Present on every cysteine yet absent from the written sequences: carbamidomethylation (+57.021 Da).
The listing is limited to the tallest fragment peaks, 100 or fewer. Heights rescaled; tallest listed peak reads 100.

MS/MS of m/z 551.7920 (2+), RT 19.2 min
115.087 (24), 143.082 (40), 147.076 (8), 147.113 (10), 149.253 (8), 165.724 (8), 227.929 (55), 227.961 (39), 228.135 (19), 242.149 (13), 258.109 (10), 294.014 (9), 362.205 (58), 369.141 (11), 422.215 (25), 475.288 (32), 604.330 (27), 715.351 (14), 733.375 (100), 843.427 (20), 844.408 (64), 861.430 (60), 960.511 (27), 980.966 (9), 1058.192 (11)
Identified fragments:
y6 733.375
y7-NH3 844.408
y7 861.430
y3 362.205
b2 143.082
y4 475.288
y8 960.511
y5 604.330
y7-H2O^2+ 422.215
a2 115.087
y7-H2O 843.427
int. VQ 228.135
y6-H2O 715.351
b3 242.149
int. QE 258.109
y1 147.113
Sequences that fit:
1. AAVQEEISQK | 0.99
Formula: C46H79N13O18
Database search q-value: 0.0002
Neutral mass: 1101.569 Da
Order taken from the database: S8-Q9

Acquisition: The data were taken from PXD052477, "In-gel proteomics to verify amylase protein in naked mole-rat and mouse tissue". The study's record names Mus musculus and Heterocephalus glaber. Experimental condition: extract: in-gel tryptic digest. The sample was digested using trypsin. MS/MS on Orbitrap Exploris 480, fragmentation by HCD.